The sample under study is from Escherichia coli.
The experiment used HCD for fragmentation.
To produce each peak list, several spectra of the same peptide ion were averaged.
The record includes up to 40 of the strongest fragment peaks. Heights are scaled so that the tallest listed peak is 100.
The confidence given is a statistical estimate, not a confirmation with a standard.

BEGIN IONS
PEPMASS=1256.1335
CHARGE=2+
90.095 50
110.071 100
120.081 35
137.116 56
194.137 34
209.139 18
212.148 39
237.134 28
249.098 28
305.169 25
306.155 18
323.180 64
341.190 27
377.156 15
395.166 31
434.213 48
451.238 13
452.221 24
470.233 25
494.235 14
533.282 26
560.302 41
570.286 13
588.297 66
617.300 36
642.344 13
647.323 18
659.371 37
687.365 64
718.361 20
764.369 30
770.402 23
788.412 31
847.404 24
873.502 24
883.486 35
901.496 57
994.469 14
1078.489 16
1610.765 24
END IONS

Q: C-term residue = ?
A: The residue is lysine (K).

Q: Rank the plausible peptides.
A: GK[+8.0142]EQHVTIPAHQVNAEFFEEGK[+8.0142] (prob. 99%)

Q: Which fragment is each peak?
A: 212.15 -> y2+, 341.19 -> y3+, 470.23 -> y4+, 617.30 -> y5+, 764.37 -> y6+, 1078.49 -> y9+, 1610.77 -> y14+, 194.14 -> b2+, 323.18 -> b3+, 451.24 -> b4+, 588.30 -> b5+, 687.37 -> b6+, 788.41 -> b7+, 901.50 -> b8+, 137.12 -> y1-H2O+, 452.22 -> y4-H2O+, 305.17 -> b3-H2O+, 306.16 -> b3-NH3+, 434.21 -> b4-NH3+, 570.29 -> b5-H2O+, 770.40 -> b7-H2O+, 883.49 -> b8-H2O+, 560.30 -> a5+, 659.37 -> a6+, 873.50 -> a8+, 209.14 -> int. HV-CO, 237.13 -> int. HV, 377.16 -> int. EQH-H2O, 395.17 -> int. EQH, 494.24 -> int. EQHV, 533.28 -> int. PAHQV, 647.32 -> int. PAHQVN, 110.07 -> imm H, 120.08 -> imm F

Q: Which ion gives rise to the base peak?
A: m/z 110.071 is labelled imm H, which refers to the immonium ion of histidine.

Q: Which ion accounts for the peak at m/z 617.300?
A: At m/z 617.300: y5+, corresponding to the last 5 residues (FEEGK), charge 1+.

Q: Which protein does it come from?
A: Glutamine synthetase (glnA, P0A9C5), residues 27 to 48.

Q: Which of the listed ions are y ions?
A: y2, y3, y4, y5, y6, y9 and y14.